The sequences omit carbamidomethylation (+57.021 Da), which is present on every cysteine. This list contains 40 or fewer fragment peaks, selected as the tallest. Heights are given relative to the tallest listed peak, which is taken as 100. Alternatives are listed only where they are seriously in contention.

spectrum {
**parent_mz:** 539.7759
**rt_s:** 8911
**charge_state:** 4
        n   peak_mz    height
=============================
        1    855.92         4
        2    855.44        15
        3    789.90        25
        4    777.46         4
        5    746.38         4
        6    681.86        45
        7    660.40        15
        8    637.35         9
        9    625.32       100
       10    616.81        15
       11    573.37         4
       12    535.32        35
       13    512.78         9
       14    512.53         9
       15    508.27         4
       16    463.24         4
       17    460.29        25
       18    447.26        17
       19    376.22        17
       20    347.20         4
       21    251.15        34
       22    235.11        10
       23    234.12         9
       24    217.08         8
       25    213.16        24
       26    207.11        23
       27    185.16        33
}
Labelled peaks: 185.16 is a(2), 207.11 is int YA-CO, 213.16 is b(2), 217.08 is int SE, 235.11 is int YA, 376.22 is b(3), 447.26 is b(4), 535.32 is y(4), 616.81 is y(10)-NH3++, 625.32 is y(10)++, 681.86 is y(11)++, 746.38 is y(12)++, 777.46 is y(6), 789.90 is y(13)++
Rank 1: VLYAMSELGNDWNKPYKK
P(correct): 98%
Error: -1.3 ppm; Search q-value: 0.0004; Organism: Pseudomonas putida; Neutral mass: 2155.074 Da; Order not fixed by the main ion series: V1-L2, G9-W12, N13-K14, P15-K18

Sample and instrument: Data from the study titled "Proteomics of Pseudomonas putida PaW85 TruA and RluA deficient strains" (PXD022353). Sample species: Pseudomonas putida KT2440. Sample details: strain: PaW85 (KT2440 isogenic); material: whole cells; genotype: truA deletion; medium: M9 glucose + casamino acids; time: mid-log phase. Enzymatic digestion was performed using trypsin. The instrument used was LTQ Orbitrap XL.